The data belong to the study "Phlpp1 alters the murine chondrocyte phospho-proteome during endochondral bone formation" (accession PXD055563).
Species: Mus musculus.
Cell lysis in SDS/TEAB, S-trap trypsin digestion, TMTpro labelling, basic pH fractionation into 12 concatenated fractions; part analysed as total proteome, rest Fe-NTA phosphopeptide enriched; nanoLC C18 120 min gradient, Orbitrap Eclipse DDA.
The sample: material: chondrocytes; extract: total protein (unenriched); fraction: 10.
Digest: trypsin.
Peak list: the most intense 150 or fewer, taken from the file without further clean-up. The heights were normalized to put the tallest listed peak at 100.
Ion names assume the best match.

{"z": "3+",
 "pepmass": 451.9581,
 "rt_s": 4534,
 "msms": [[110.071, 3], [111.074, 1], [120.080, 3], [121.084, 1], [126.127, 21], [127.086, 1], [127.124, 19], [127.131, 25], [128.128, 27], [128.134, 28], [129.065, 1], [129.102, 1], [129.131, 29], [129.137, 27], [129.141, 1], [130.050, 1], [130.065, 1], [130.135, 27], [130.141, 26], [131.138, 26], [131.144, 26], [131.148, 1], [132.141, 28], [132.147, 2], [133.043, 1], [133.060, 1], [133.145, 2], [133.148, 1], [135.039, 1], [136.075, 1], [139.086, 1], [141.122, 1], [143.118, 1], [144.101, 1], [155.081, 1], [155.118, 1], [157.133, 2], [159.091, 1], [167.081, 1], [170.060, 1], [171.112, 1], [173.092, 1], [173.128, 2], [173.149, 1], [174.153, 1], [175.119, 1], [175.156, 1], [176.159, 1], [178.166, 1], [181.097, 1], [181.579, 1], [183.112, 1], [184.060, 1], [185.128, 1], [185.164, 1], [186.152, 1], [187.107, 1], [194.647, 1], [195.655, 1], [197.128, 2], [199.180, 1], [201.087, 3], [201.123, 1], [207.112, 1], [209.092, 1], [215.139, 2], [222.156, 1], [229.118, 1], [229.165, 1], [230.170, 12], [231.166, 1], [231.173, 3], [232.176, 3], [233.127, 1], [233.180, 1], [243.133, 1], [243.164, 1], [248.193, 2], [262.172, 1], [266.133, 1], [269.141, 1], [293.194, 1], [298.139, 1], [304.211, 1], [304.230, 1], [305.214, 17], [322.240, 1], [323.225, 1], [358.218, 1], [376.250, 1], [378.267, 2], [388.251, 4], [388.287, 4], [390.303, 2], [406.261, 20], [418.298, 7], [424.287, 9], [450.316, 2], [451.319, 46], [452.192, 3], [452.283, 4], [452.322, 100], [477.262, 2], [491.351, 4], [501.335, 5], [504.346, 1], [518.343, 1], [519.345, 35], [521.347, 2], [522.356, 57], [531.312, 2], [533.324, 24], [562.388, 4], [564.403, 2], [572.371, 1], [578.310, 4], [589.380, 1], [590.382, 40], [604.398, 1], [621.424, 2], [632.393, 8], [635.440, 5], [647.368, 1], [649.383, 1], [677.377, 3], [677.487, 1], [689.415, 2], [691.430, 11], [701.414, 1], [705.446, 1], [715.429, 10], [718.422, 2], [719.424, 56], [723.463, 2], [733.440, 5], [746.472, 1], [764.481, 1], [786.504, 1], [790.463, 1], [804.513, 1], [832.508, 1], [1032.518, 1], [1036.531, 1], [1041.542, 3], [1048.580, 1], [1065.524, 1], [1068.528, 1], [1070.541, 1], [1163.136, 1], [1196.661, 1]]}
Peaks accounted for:
522.356,y2 +AK(+304.21)
635.440,y3 +I
764.481,y4 +E
406.261,b1 +(+304.21)-T
519.345,b2 +L
590.382,b3 +A
719.424,b4 +E
832.508,b5 +I
504.346,y2-H2O
746.472,y4-H2O
501.335,b2-H2O
572.371,b3-H2O
701.414,b4-H2O
378.267,a1
491.351,a2
562.388,a3
691.430,a4
804.513,a5
157.133,int. LA-CO
173.092,int. AE-CO
185.128,int. LA
201.087,int. AE
215.139,int. EI-CO
243.133,int. EI
305.214,intact tag
126.127,reporter ion
127.124,reporter ion
127.131,reporter ion
128.128,reporter ion
128.134,reporter ion
129.131,reporter ion
129.137,reporter ion
129.141,reporter ion
130.135,reporter ion
130.141,reporter ion
131.138,reporter ion
131.144,reporter ion
131.148,reporter ion
132.141,reporter ion
132.147,reporter ion
133.145,reporter ion
133.148,reporter ion
Possible identities:
- (+304.21)-TLAEIAK(+304.21) 90%
Molecular formula: C49[13C]14H110N10[15N]4O17
Monoisotopic mass: 1352.8524 Da
Precursor mass error: +0.0 ppm
Share of listed intensity explained: 64%
Bond coverage: 5 of 6
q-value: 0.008
Precursor neutral mass: 1352.852 Da
Residues whose order the peaks leave open: A6-K7